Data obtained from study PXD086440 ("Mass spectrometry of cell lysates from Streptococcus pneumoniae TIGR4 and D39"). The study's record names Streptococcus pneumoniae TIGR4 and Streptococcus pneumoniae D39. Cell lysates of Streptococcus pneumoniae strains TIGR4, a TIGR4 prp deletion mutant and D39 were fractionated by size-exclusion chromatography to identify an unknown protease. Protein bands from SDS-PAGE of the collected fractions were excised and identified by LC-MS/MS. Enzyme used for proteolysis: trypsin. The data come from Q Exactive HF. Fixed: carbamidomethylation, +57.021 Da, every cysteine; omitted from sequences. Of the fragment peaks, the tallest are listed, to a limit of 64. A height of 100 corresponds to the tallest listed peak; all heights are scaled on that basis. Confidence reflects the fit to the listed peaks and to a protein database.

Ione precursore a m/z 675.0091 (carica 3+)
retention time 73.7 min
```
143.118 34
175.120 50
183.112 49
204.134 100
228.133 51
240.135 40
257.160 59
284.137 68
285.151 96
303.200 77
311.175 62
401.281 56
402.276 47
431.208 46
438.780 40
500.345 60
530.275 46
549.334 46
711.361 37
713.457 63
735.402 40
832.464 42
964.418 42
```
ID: GGLGIGGQHGGDNAPWFVVGK (0.90)
Molecular formula: C91H135N27O26 | Theoretical neutral mass: 2022.0072 Da | Precursor mass error: -0.8 ppm | Backbone bonds with an ion: 7 of 20 | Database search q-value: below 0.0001 | Taxon: Streptococcus pneumoniae | Measured neutral mass: 2022.005 Da | Stretches of unproven order: G1-L3, I5-A14, F17-V18, G20-K21
Peak labels: y2 = 204.134; b4 = 285.151; y3 = 303.200; a4 = 257.160; b3 = 228.133; y5 = 549.334; internal PWFV = 530.275; y7 = 832.464; y6 = 735.402